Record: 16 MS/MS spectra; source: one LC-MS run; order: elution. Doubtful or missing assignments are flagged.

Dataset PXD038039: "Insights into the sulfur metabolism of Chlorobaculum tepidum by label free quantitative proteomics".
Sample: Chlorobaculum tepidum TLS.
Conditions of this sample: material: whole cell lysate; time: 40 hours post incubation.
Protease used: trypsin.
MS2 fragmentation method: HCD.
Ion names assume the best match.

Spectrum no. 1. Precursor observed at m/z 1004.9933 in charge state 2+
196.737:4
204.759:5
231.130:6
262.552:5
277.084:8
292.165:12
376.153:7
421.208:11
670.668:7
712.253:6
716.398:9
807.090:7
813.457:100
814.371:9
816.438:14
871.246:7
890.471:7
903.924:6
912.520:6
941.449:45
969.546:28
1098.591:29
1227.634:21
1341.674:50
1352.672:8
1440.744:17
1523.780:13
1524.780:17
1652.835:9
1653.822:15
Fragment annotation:
813.457  y(8)
1341.674  y(13)
1098.591  y(11)
969.546  y(10)
1227.634  y(12)
1524.780  y(15)-CH4SO M+1
1440.744  y(14)
1523.780  y(15)-CH4SO
292.165  b(2)
421.208  b(3)
716.398  y(7)
277.084  internal-EM[+15.9949]
376.153  internal-EM[+15.9949]V
912.520  y(9)
Sequences that fit:
1) YKEM[+15.9949]VNEEGVPANTALAR via the M+1 peak, probability 0.99

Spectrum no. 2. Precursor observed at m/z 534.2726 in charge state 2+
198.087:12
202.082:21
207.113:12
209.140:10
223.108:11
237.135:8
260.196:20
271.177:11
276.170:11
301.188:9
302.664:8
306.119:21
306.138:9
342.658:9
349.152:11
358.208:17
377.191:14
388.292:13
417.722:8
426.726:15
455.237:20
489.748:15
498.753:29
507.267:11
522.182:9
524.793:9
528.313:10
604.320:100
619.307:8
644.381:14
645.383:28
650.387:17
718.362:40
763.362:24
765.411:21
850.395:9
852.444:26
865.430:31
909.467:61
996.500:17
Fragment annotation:
909.467  y(8)
498.753  y(9) 2+
852.444  y(7)
765.411  y(6)
260.196  y(2)
455.237  y(8) 2+
650.387  y(5)
996.500  y(9)
489.748  y(9)-H2O 2+
426.726  y(7) 2+
388.292  y(3)
198.087  b(3)-H2O
417.722  y(7)-H2O 2+
Sequences that fit:
1) ASGSDDFKIK, probability 0.99

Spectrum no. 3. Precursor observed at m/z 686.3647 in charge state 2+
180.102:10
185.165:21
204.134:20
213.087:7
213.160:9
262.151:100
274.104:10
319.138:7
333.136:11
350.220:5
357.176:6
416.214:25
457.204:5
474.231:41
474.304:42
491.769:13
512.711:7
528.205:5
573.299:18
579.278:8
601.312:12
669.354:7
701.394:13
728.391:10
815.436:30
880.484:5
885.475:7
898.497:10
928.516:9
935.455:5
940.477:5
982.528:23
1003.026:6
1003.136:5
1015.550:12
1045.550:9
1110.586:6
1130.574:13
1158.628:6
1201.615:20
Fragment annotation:
262.151  y(2)
474.231  y(4)
815.436  y(7)
1201.615  y(11)
573.299  y(5)
1130.574  y(10)
701.394  y(6)
1015.550  y(9)
601.312  y(11) 2+
898.497  b(9)
274.104  internal-ADS
928.516  y(8)
213.087  internal-PD
357.176  b(4)
1110.586  b(11)
880.484  b(9)-H2O
457.204  y(4)-NH3
Sequences that fit:
1) AVADSLNKVPDSR, probability 0.99

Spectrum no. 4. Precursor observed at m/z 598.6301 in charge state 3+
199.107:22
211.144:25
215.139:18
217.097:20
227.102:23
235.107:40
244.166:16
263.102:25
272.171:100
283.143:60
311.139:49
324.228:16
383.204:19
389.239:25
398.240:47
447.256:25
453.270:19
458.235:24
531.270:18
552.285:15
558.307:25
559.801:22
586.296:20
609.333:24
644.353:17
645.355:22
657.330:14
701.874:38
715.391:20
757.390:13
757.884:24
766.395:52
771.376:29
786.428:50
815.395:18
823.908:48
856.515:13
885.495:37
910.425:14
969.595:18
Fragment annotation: no ion series assigned
Sequences that fit: no peptide assigned

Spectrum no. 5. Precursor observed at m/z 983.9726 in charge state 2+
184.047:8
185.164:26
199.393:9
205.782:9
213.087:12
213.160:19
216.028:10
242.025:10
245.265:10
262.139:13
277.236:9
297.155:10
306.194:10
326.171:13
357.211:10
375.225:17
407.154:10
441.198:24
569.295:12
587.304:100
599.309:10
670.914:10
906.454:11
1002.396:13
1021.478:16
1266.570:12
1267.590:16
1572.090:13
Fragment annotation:
587.304  y(5)
185.164  a(2)
441.198  internal-PDLD
213.160  b(2)
375.225  y(3)
1021.478  y(9)
326.171  internal-PDL
262.139  y(2)
569.295  y(5)-H2O
1266.570  y(12)
213.087  internal-PD
906.454  y(8)
357.211  b(4)
Sequences that fit:
1) IVGSASWGSTN[+0.9840]GYVPDLDK, probability 0.90

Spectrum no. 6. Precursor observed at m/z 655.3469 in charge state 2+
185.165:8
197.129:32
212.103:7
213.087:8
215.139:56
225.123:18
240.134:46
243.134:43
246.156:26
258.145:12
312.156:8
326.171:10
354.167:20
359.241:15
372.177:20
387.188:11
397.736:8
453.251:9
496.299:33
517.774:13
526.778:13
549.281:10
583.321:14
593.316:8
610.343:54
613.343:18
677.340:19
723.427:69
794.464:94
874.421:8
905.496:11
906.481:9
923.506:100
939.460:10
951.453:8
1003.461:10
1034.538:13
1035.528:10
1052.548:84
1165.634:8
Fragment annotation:
923.506  y(8)
794.464  y(7)
1052.548  y(9)
723.427  y(6)
215.139  internal-LE-CO
610.343  y(5)
240.134  b(3)-H2O
243.134  internal-LE
496.299  y(4)
246.156  y(2)
372.177  internal-LEE
354.167  internal-LEE-H2O
225.123  internal-LE-H2O
359.241  y(3)
583.321  y(10) 2+
517.774  y(9)-H2O 2+
526.778  y(9) 2+
1034.538  y(9)-H2O
258.145  b(3)
905.496  y(8)-H2O
387.188  b(4)
1035.528  y(9)-NH3
453.251  y(8)-H2O 2+
906.481  y(8)-NH3
1165.634  y(10)
397.736  y(7) 2+
593.316  y(5)-NH3
951.453  b(9)
Sequences that fit:
1) GSLEEALNHIAR, probability 0.99

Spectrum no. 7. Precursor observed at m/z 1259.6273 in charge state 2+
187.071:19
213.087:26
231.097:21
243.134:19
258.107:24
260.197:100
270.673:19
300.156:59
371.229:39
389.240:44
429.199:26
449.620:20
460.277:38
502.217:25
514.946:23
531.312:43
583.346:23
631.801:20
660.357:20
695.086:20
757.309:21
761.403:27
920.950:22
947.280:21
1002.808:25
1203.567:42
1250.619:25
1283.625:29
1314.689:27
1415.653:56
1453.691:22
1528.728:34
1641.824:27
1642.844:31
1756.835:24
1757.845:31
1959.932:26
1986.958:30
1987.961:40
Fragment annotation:
260.197  y(2)
300.156  b(3)
1415.653  b(13)
389.240  y(3)
531.312  y(5)
1203.567  b(11)
1987.961  b(18) M+1
371.229  y(3)-H2O
460.277  y(4)
1528.728  b(14)
1757.845  b(16) M+1
1986.958  b(18)
761.403  y(7)
1314.689  y(12)
1641.824  y(15)
213.087  internal-PD
429.199  b(4)
1250.619  prec-NH3 2+
1756.835  b(16)
258.107  internal-EQ
920.950  b(17)-NH3 2+
231.097  internal-ET
660.357  y(6)
187.071  b(2)
243.134  internal-IE
Sequences that fit:
1) DAIEQFTAGNRPDLVETEAAELK via the M+1 peak, probability 0.99

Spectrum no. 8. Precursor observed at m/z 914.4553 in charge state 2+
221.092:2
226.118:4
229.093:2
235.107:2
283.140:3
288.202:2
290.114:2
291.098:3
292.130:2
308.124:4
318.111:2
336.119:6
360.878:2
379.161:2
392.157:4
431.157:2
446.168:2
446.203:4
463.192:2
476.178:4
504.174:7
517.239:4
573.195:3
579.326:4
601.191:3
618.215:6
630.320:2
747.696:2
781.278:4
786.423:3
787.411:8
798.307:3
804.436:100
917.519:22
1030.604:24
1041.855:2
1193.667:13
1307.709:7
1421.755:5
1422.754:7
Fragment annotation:
804.436  y(7)
1030.604  y(9)
917.519  y(8)
1193.667  y(10)
787.411  y(7)-NH3
1307.709  y(11)
1422.754  y(12) M+1
504.174  b(5)-NH3
618.215  b(6)-NH3
336.119  b(3)
1421.755  y(12)
517.239  internal-PQGYA
226.118  internal-PQ
781.278  b(7)-NH3
579.326  y(5)
446.203  internal-PQGY
308.124  a(3)
392.157  internal-NNY
798.307  b(7)
283.140  internal-PQG
292.130  internal-GYA
288.202  y(2)
235.107  internal-YA
229.093  internal-NN
463.192  internal-YANN
630.320  internal-PQGYAI
318.111  b(3)-H2O
221.092  internal-GY
Sequences that fit:
1) N[+0.9840]GYANNYLIPQGYAIR, probability 0.90

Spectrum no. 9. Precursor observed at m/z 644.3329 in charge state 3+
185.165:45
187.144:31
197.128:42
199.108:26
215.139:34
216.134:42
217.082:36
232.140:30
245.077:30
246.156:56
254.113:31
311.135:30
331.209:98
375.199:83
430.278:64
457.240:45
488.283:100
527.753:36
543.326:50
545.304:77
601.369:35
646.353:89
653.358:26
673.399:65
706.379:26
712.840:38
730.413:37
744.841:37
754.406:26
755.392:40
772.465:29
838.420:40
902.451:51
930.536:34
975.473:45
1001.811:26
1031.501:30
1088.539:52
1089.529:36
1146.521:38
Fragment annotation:
488.283  y(4)
375.199  y(3)
246.156  y(2)
902.451  y(8)
457.240  b(5)
1146.521  y(10)
730.413  y(6)
601.369  y(5)
1031.501  y(9)
653.358  b(7)-H2O
Sequences that fit:
1) TGINAITIDEGDELIEAR via the M+1 peak, probability 0.99

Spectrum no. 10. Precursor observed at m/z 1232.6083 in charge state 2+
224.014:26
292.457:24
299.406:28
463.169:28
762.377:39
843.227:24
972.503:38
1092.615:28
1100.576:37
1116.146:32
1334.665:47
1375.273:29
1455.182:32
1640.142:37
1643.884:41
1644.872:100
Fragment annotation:
1334.665  y(13)
1643.884  y(16)
762.377  y(7)
972.503  y(9)
1100.576  y(11)
Sequences that fit:
1) QNDVSQM[+15.9949]PIVSFGAPIGSISENR via the M+2 peak, probability 0.60

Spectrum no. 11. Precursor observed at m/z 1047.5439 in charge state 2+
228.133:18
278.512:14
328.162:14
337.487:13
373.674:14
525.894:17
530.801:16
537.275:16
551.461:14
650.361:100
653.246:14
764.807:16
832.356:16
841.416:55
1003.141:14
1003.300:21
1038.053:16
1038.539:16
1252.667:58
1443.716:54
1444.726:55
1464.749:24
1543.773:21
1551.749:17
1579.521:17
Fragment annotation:
650.361  y(6)
1252.667  y(12)
841.416  b(8)
1444.726  b(14) M+1
1443.716  b(14)
1464.749  y(14)
228.133  b(2)
1038.539  prec-NH3 2+
537.275  y(5)
Sequences that fit:
1) VQGSTRPDGVFLADIGSFAR via the M+1 peak, probability 0.90

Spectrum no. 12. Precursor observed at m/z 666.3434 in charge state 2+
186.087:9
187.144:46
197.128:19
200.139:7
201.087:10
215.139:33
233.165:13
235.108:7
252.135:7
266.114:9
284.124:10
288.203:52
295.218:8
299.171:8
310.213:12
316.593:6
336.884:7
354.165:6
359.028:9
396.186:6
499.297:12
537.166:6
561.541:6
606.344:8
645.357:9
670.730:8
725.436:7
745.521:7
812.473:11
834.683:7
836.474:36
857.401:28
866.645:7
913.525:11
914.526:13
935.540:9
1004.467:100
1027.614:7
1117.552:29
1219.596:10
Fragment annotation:
1004.467  y(8)
288.203  y(2)
187.144  a(2)
215.139  b(2)
1117.552  y(9)
857.401  y(7)
197.128  b(2)-H2O
310.213  b(3)-H2O
645.357  y(5)
Sequences that fit:
1) LTIFD[-18.0106]DELDLR, probability 0.45
2) LTIFDD[-18.0106]ELDLR, probability 0.45

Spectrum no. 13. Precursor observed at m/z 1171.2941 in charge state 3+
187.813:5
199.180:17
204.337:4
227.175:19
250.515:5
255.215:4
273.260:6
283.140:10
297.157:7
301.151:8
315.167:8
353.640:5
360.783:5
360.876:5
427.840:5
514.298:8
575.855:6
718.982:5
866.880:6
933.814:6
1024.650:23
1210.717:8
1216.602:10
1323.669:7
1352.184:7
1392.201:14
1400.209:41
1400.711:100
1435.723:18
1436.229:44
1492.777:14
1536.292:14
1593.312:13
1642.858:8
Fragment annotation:
1400.711  y(26) 2+ M+1
1436.229  y(27) 2+ M+1
1400.209  y(26) 2+
1024.650  y(9)
227.175  b(2)
1435.723  y(27) 2+
199.180  a(2)
283.140  internal-VNS-H2O
1210.717  y(11)
514.298  y(4)
301.151  internal-VNS
315.167  internal-NSI
297.157  internal-NSI-H2O
Sequences that fit:
1) ILVNSIAPGTISAYSGRDEEPEADLVGKIPLER via the M+2 peak, probability 0.50
2) ILVN[+0.9840]SIAPGTISAYSGRDEEPEADLVGKIPLER via the M+1 peak, probability 0.10

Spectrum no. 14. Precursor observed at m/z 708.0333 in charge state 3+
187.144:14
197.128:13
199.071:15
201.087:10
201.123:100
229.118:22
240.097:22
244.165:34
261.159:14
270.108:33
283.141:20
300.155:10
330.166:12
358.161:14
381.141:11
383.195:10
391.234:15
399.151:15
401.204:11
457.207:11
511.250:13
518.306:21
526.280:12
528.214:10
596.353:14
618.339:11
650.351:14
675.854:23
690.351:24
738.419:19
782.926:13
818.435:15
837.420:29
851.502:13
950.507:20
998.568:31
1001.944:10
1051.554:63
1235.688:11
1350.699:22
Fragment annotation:
201.123  a(2)
1051.554  y(9)
837.420  y(7)
690.351  y(6)
675.854  y(12) 2+
229.118  b(2)
1350.699  y(12)
518.306  y(4)
950.507  y(8)
818.435  y(15) 2+
358.161  b(3)
261.159  internal-LF
782.926  y(14) 2+
330.166  a(3)
526.280  y(9) 2+
401.204  internal-ATID
1235.688  y(11)
618.339  y(11) 2+
300.155  internal-IDA
Sequences that fit:
1) DLEQATIDAITLFGDKNTR via the M+1 peak, probability 0.99

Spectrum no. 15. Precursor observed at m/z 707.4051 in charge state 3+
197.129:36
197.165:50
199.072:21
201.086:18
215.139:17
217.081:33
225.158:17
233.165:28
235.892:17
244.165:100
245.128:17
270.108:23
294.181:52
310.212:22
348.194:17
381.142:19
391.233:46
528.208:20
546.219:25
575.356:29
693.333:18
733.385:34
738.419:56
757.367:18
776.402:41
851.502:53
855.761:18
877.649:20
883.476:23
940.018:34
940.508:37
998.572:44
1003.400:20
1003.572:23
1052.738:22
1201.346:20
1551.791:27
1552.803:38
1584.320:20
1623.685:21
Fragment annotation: no ion series assigned
Sequences that fit: none found

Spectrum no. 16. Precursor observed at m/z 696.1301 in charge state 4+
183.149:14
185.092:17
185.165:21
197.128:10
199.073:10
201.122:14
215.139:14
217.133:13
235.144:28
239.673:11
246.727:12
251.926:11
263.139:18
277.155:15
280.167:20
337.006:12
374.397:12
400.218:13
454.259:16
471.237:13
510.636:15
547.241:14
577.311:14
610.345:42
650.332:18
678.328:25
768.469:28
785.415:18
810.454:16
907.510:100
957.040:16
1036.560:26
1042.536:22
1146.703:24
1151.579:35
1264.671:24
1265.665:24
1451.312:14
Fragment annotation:
907.510  y(8)
610.345  y(5)
1151.579  y(10)
235.144  internal-YV-CO
1036.560  y(9)
1265.665  y(11) M+1
1264.671  y(11)
1042.536  b(11)
785.415  b(8)
263.139  internal-YV
185.092  internal-PS
810.454  y(7)
454.259  y(8) 2+
277.155  internal-LY
201.122  internal-LS
400.218  b(4)
Sequences that fit:
1) LASQLGSQLSGVLYVLDEPSIGLHQR via the M+1 peak, probability 0.90